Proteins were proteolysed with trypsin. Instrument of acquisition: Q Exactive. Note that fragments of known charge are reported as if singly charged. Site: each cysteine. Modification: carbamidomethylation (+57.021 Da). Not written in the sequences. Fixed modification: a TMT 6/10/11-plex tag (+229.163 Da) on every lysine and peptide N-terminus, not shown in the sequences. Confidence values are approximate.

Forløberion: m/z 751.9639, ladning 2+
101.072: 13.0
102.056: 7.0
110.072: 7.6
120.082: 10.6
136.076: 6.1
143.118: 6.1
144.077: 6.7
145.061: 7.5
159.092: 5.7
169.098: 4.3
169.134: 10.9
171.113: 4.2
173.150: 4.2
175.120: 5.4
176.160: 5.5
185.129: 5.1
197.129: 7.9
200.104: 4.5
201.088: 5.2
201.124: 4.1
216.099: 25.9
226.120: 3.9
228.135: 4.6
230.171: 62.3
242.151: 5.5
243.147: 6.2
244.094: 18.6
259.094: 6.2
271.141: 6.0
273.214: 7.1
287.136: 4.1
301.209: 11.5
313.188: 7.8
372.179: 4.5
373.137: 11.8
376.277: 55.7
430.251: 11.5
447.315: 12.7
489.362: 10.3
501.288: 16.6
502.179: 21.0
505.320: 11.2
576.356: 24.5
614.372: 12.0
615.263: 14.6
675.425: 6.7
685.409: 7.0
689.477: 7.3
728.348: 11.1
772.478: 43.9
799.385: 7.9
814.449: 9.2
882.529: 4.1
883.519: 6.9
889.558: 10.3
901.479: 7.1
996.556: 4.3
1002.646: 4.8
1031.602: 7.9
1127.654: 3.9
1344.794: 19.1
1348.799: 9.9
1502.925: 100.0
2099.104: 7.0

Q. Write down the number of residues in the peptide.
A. Its length is 10 residues.

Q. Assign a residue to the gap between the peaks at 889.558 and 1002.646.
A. For a gap of 113.088, the match is leucine or isoleucine (L/I), with residue mass 113.084.

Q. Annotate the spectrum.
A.
mz,ion
376.277,y1
489.362,y2
689.477,y4
889.558,y6
1002.646,y7
301.209,b1
430.251,b2
501.288,b3
614.372,b4
685.409,b5
814.449,b6
901.479,b7
1127.654,b9
996.556,b8-H2O
273.214,a1
1502.925,parent
102.056,immonium E
230.171,cleaved tag

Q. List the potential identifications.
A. AEAIAESLLK, 0.99

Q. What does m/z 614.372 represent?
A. m/z 614.372 is b4: the first 4 residues (AEAI), charge 1+.

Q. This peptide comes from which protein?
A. Penicillin-binding protein activator LpoB (H16_B2202, Q0JZ40), residues 74 to 83 (not unique: other genes encoding it, 1).

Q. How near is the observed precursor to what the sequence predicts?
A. m/z (calc) = 751.9633; error = +0.7 ppm.

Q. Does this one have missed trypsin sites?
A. There are none.